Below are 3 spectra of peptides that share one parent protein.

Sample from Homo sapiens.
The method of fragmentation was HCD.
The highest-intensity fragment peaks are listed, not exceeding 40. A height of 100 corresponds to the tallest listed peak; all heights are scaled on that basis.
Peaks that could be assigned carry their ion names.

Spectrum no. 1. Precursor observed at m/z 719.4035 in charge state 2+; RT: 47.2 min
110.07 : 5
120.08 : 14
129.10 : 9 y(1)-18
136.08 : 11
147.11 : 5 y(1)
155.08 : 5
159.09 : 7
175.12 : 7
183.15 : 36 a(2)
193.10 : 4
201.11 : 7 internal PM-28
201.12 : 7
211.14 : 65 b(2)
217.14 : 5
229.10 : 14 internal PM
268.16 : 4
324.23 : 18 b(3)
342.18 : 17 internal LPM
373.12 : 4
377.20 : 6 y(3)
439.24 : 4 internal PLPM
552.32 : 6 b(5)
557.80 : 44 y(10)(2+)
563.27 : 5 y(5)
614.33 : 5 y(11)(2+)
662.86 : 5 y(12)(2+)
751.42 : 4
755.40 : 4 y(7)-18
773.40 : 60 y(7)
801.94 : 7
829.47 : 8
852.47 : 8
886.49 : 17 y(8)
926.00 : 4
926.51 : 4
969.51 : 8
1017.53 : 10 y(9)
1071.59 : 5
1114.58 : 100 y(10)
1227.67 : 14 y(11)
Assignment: IPLPMLPLADTEK
Conf.: almost certain
Lower-ranked matches: -

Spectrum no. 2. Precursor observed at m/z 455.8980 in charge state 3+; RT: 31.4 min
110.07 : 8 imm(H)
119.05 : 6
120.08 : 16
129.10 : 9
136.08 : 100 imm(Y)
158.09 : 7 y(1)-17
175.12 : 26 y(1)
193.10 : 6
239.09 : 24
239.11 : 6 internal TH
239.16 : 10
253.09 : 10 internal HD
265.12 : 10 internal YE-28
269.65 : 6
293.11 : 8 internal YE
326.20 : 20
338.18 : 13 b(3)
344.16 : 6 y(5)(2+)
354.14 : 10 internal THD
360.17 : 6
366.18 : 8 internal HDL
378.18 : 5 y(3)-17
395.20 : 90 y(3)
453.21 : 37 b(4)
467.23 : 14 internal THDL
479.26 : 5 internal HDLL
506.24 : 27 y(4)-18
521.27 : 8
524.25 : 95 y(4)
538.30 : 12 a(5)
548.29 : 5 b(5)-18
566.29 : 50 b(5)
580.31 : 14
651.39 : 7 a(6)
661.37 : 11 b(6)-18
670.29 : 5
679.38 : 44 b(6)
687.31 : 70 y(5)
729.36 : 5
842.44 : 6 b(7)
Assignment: VTHDLLYEGYR
Conf.: almost certain
Lower-ranked matches: -

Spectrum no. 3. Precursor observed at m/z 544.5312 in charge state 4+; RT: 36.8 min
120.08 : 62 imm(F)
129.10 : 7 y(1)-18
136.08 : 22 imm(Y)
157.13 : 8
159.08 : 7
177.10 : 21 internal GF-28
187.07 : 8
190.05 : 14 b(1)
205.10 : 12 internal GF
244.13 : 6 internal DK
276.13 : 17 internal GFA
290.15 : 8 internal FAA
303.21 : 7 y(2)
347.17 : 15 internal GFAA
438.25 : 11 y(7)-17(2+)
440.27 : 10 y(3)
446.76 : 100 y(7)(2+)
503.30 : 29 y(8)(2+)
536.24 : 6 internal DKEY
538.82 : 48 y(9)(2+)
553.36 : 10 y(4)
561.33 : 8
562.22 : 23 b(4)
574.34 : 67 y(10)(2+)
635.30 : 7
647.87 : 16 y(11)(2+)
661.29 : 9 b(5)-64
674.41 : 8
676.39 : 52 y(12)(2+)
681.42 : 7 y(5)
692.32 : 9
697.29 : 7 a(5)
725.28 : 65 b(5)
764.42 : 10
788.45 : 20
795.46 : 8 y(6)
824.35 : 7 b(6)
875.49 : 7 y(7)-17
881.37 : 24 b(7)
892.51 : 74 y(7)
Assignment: (ac)-M(ox)DKEYVGFAALPNQLHRK
Conf.: almost certain
Lower-ranked matches: -

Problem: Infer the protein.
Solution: Septin-1 (SEPTIN1, Q8WYJ6).

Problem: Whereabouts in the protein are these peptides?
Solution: MDKEYVGFAALPNQLHRK (6-23), VTHDLLYEGYR (285-295), IPLPMLPLADTEK (324-336).

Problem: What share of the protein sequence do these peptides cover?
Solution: Coverage = 42/372 residues = 11%.